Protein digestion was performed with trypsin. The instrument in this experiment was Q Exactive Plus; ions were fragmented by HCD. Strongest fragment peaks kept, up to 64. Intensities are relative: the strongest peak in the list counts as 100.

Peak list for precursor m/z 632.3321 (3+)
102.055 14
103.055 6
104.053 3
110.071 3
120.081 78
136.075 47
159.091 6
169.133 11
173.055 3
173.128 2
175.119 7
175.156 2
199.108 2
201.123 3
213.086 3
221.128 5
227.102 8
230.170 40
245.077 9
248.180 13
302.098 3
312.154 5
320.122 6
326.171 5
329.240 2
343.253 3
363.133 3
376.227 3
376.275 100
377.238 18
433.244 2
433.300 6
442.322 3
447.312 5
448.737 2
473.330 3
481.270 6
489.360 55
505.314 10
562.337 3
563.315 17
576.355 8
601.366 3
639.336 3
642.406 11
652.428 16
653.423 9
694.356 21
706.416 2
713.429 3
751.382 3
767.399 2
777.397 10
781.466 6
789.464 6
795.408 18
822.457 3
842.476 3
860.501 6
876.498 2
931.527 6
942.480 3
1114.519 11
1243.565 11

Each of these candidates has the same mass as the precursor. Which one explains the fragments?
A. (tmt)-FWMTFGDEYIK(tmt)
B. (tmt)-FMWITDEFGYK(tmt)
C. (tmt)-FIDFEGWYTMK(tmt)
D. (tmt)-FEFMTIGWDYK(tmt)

Candidate A.

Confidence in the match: 99%
Marked peaks: immonium E 102.055, immonium M 104.053, immonium F 120.081, immonium Y 136.075, immonium W 159.091, internal GD 173.055, intact tag 230.170, internal DE 245.077, internal GDE 302.098, internal FGD 320.122, y1 376.275, b1 377.238, y2 489.360, b2 563.315, y3 652.428, b3 694.356, b4-H2O 777.397, y4 781.466, b4 795.408, b5 942.480, b7 1114.519, b8 1243.565